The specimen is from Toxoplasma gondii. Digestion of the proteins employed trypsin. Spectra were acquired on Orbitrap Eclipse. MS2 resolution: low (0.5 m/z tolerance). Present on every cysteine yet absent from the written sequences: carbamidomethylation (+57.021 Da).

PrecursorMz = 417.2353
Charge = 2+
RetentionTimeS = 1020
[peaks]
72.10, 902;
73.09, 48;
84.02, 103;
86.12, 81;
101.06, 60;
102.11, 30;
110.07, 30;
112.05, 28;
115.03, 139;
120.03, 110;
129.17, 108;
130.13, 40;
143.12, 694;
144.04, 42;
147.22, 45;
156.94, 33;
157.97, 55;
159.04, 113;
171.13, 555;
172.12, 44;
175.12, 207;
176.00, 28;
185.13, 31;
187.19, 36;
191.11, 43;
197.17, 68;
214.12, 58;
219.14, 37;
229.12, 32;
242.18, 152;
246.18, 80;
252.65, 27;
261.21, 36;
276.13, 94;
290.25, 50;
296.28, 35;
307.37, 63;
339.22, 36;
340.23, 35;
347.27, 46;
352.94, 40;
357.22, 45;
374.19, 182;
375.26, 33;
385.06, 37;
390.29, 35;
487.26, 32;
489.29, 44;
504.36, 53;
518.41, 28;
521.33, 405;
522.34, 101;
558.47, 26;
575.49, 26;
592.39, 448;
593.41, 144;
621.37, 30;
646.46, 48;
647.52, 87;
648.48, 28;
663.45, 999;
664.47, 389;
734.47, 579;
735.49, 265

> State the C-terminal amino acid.
That is arginine (R).

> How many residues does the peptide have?
Residue count: 8.

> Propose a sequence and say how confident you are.
- VAAAFQAR (99%)

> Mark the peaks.
y1 175.12, y2 246.18, y3 374.19, y4 521.33, y4^2 261.21, y5 592.39, y6 663.45, y7 734.47, b2 171.13, b3 242.18, y2-17 229.12, y3-17 357.22, y4-17 504.36, a2 143.12, a3 214.12, immonium F 120.03, y3 13C 375.26, y4 13C 522.34, y5 13C 593.41, y6 13C 664.47, y7 13C 735.49

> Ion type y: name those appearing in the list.
y1, y2, y3, y4, y5, y6 and y7.

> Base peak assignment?
The identity of the m/z 663.45 peak is y6: the last 6 residues (AAFQAR), charge 1+.

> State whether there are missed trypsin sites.
There are none.

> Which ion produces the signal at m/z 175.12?
The peak at m/z 175.12 comes from y1, that is, the last residue (R), charge 1+.